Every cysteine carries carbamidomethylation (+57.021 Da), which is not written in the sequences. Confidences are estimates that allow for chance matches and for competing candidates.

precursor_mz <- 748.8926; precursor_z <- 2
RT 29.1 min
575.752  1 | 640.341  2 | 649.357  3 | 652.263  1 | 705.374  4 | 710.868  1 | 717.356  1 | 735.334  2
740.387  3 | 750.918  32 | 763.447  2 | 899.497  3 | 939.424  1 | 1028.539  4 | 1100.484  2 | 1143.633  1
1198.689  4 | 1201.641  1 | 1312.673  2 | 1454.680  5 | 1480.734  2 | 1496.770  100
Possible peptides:
1. SPNGIEHIFIVDR | 90%
Formula: C67H105N19O20
Calculated mass: 1495.7783 Da
Share of listed intensity explained: 66%
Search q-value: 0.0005
Source protein: Phenylacetyl-CoA ligase-like protein (PDIGIT_LOCUS2906, A0A9W4U7L1)
Protein positions: 454-466
Measured neutral mass: 1495.771 Da
Residues whose order the peaks leave open: N3-I5, F9-R13
Fragment ions:
649.357 y5
899.497 y7
1028.539 y8
1312.673 y11
705.374 y12^2
735.334 b7
1496.770 prec

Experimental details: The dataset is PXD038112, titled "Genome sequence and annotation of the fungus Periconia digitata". The specimen is from Periconia digitata. Recorded for this sample: strain: Y3 (CNCM I-4278); material: mycelium. The proteins had been digested by trypsin. The mass spectrometer was timsTOF Pro.